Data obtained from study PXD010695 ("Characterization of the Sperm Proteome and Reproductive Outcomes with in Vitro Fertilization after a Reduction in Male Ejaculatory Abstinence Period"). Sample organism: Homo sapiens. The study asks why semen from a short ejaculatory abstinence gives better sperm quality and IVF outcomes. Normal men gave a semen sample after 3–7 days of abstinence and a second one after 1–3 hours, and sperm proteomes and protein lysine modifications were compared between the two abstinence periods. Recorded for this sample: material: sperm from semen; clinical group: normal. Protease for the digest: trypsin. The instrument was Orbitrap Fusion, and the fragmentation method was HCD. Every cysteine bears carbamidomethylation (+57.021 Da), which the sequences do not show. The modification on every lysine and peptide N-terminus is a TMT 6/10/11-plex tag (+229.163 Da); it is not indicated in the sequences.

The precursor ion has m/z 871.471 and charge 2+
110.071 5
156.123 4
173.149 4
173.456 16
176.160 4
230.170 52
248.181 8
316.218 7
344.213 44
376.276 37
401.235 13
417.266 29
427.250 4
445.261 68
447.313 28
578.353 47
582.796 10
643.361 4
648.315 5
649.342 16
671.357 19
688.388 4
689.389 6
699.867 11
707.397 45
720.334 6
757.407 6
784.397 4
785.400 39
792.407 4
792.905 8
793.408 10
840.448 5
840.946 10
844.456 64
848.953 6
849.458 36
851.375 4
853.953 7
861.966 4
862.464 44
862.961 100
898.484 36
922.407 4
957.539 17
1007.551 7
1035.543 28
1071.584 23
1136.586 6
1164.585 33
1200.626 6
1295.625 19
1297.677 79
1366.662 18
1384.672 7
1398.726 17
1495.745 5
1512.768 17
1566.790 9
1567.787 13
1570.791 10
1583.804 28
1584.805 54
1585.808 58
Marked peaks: 376.276 (y(1)+ +K), 447.313 (y(2)+ +A), 578.353 (y(3)+ +M), 707.397 (y(4)+ +E), 844.456 (y(5)+ +H), 957.539 (y(6)+ +L), 1071.584 (y(7)+ +N), 1200.626 (y(8)+ +E), 1297.677 (y(9)+ +P), 649.342 (y(9)++), 1398.726 (y(10)+ +T), 699.867 (y(10)++), 344.213 (b(1)+ +N), 445.261 (b(2)+ +T), 671.357 (b(4)+ +PE), 785.400 (b(5)+ +N), 898.484 (b(6)+ +L), 1035.543 (b(7)+ +H), 1164.585 (b(8)+ +E), 582.796 (b(8)++), 1295.625 (b(9)+ +M), 648.315 (b(9)++), 1366.662 (b(10)+ +A), 689.389 (y(4)-H2O+), 427.250 (b(2)-H2O+), 316.218 (a(1)+), 417.266 (a(2)+), 643.361 (a(4)+), 757.407 (a(5)+), 1007.551 (a(7)+), 1136.586 (a(8)+), 862.464 (precursor-H2O++), 862.961 (precursor-NH3++), 720.334 (internal PENLHE), 110.071 (imm H), 230.170 (cleaved tag)
First choice: NTPENLHEMAK (prob. 0.99)
Molecular formula: C69[13C]8H126N18[15N]2O23S
Calculated mass: 1740.9234 Da
Explained intensity: 73%
Source protein: Endoribonuclease LACTB2 (LACTB2, Q53H82)
Residues whose order the peaks leave open: none